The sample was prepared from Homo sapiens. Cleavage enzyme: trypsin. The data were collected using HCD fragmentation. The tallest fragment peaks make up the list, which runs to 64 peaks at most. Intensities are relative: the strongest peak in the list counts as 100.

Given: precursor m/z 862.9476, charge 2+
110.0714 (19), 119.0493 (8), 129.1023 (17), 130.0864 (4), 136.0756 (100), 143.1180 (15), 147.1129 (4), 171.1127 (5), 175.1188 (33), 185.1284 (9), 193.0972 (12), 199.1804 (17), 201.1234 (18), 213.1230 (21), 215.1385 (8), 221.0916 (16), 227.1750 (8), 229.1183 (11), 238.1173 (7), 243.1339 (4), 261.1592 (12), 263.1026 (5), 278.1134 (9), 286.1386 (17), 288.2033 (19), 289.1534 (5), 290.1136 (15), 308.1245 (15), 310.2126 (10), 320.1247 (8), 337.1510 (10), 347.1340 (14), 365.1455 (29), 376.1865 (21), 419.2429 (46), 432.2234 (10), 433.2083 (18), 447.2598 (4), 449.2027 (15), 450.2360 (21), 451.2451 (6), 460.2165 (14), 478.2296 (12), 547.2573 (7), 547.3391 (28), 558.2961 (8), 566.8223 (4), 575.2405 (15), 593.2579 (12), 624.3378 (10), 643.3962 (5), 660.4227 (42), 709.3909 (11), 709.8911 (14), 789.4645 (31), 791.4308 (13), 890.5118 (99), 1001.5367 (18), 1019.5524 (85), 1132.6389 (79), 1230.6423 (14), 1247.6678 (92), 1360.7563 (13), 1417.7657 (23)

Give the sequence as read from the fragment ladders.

The precursor appears at m/z 862.9476 with charge 2+; its neutral mass is 1723.881 Da.

Reading the y ions from the C-terminus, with water plus a proton (19.018) as the start:
y1 175.1188: +156.1010 = R
y2 288.2033: +113.0845 = L/I
y3 419.2429: +131.0396 = M
y4 547.3391: +128.0962 = K
y5 660.4227: +113.0836 = L/I
y6 789.4645: +129.0418 = E
y7 890.5118: +101.0473 = T
y8 1019.5524: +129.0406 = E
y9 1132.6389: +113.0865 = L/I
y10 1247.6678: +115.0289 = D
y11 1360.7563: +113.0885 = L/I
y12 1417.7657: +57.0094 = G
Between the last y ion and the whole peptide (MH+): 307.12 = a gap of unknown composition

Reading from the N-terminal end, the b series starts at a proton (1.007):
b ion 308.1245: +307.1172 = a gap that could be C(+57.02) + F
b ion 365.1455: +57.0210 = G
b ion 478.2296: +113.0841 = L/I
b ion 593.2579: +115.0283 = D

Reading, N- to C-terminus: {307.1172}GLDLETELKMLR (unresolved stretches are given as masses). L = Leu or Ile.

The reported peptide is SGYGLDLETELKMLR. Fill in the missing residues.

SGY accounts for the 307.1172 gap (calc. 307.117).
The whole peptide comes to 1723.881 Da, against 1723.881 measured.

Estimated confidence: 0.99
Fragment matches: {"136.0756": "immonium Y", "143.1180": "internal-GL-CO", "171.1127": "internal-GL", "175.1188": "y1", "193.0972": "internal-GY-CO", "201.1234": "internal-LD-CO", "215.1385": "internal-LE-CO", "221.0916": "internal-GY", "229.1183": "internal-LD", "243.1339": "internal-LE", "278.1134": "internal-GYG", "286.1386": "internal-GLD", "288.2033": "y2", "290.1136": "b3-H2O", "308.1245": "b3", "337.1510": "a4", "347.1340": "b4-H2O", "365.1455": "b4", "419.2429": "y3", "449.2027": "internal-YGLD", "450.2360": "a5", "460.2165": "b5-H2O", "478.2296": "b5", "547.3391": "y4", "566.8223": "y9²⁺", "575.2405": "b6-H2O", "593.2579": "b6", "624.3378": "y10²⁺", "643.3962": "y5-NH3", "660.4227": "y5", "709.3909": "y12²⁺", "709.8911": "y12²⁺ M+1", "789.4645": "y6", "890.5118": "y7", "1001.5367": "y8-H2O", "1019.5524": "y8", "1132.6389": "y9", "1230.6423": "y10-NH3", "1247.6678": "y10", "1360.7563": "y11", "1417.7657": "y12"}